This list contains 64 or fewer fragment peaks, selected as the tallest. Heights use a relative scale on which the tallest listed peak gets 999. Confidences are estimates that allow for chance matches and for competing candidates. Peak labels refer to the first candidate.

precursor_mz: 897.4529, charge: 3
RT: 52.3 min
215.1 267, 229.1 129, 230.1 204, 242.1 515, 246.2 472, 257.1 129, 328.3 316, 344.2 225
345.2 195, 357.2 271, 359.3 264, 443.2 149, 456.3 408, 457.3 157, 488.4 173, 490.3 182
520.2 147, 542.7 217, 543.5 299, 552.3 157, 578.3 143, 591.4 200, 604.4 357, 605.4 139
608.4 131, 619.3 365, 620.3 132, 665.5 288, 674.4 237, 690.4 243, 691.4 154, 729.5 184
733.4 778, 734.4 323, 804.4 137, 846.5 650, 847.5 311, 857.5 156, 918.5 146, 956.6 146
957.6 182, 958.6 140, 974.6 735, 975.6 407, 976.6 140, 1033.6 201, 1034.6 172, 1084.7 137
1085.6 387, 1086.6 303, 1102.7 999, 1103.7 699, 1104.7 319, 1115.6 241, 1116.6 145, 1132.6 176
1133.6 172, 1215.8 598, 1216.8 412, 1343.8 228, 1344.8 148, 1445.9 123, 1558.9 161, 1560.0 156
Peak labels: 246.2 y2, 359.3 y3, 490.3 y4, 604.4 y5, 733.4 y6, 846.5 y7, 974.6 y8, 1102.7 y9, 1215.8 y10, 608.4 y10++, 1343.8 y11, 1558.9 y13, 215.1 b2, 328.3 b3, 456.3 b4, 619.3 b5, 690.4 b6, 804.4 b7, 918.5 b8, 1033.6 b9, 1132.6 b10, 674.4 b12++, 956.6 y8-H2O, 957.6 y8-NH3, 1085.6 y9-NH3, 1115.6 b10-NH3, 665.5 b12-H2O++, 729.5 b13-H2O++, 591.4 a5, 457.3 b4 M+1, 605.4 y5 M+1, 620.3 b5 M+1, 734.4 y6 M+1, 847.5 y7 M+1, 958.6 y8-NH3 M+1, 975.6 y8 M+1, 1086.6 y9-NH3 M+1, 1103.7 y9 M+1, 1116.6 b10-NH3 M+1, 1216.8 y10 M+1, 1344.8 y11 M+1, 1560.0 y13 M+1
Candidate: VDLQYANNDVNTQIQQIENMIVK
Reliability: firm, 99%
Modifications: none | Chemical formula: C115H188N32O40S | Monoisotopic mass: 2689.3381 Da | Bonds covered: 19 of 22 | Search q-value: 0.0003 | Protein match: Putative solute-binding component of ABC transporter (Ccel_1987, B8I3J2) | Residues: 83-105 | Order taken from the database: V1-D2, N11-T12, V22-K23

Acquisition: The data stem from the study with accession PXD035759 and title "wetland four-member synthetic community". Conditions of this sample: organism: Ruminiclostridium cellulolyticum + Desulfovibrio vulgaris + Methanospirillum hungatei + Methanosaeta concilii; strain: H10 + Hildenborough + JF-1 + GP6; material: cells (quad-culture cell pellet); medium: modified VM medium with 10 g/L cellulose. The proteins underwent trypsin digestion. Instrument: LTQ Orbitrap Elite (fragmentation by HCD). Fragments were measured at unit resolution, so match them within 0.5 m/z.